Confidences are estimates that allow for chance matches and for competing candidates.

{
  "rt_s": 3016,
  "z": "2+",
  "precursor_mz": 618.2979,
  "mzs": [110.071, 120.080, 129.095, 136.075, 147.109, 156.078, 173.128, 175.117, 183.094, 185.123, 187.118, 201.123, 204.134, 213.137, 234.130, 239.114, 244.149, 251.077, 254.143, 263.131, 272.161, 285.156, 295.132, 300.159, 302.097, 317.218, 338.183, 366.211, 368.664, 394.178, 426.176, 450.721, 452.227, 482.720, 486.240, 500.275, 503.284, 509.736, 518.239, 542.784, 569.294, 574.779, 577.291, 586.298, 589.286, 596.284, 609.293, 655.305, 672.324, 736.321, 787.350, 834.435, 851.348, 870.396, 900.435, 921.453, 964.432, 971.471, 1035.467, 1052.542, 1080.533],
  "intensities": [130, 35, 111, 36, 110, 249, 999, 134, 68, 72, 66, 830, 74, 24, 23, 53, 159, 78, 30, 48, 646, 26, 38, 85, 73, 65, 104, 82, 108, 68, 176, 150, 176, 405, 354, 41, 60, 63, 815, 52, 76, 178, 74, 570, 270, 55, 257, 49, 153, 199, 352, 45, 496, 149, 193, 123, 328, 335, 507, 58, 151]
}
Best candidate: SLALDM(+15.99)HNYR (99%)
Mods: oxidation on M6; Molecular formula: C52H82N16O17S; Share of listed intensity explained: 79%; Bond coverage: 9 of 9; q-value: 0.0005; Protein match: Venom allergen/ancylostoma secreted protein-like 5 (G4XWX2); Protein's organism: Heligmosomoides polygyrus; Precursor neutral mass: 1234.581 Da; Residues the ladder does not order: none
Peak labels: 173.128 is a2, 201.123 is b2, 518.239 is y8^2+, 272.161 is b3, 586.298 is parent-64^2+, 1035.467 is y8, 851.348 is y6, 482.720 is y7^2+, 486.240 is y8-64^2+, 787.350 is y6-64, 971.471 is y8-64, 964.432 is y7, 589.286 is y4, 609.293 is parent-18^2+, 736.321 is y5, 900.435 is y7-64, 574.779 is y9^2+, 426.176 is y6^2+, 452.227 is y3, 672.324 is y5-64, 450.721 is y7-64^2+, 175.117 is y1, 110.071 is imm H, 368.664 is y5^2+, 338.183 is y2, 394.178 is y6-64^2+, 542.784 is y9-64^2+, 500.275 is b5, 136.075 is imm Y

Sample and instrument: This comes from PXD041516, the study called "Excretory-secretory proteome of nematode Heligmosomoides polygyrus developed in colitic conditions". The sample under study is from Heligmosomoides polygyrus bakeri. Conditions of this sample: material: excretory-secretory products; time: L4 stage (6 days post infection). Cleaved with trypsin. The instrument was LTQ Orbitrap Elite.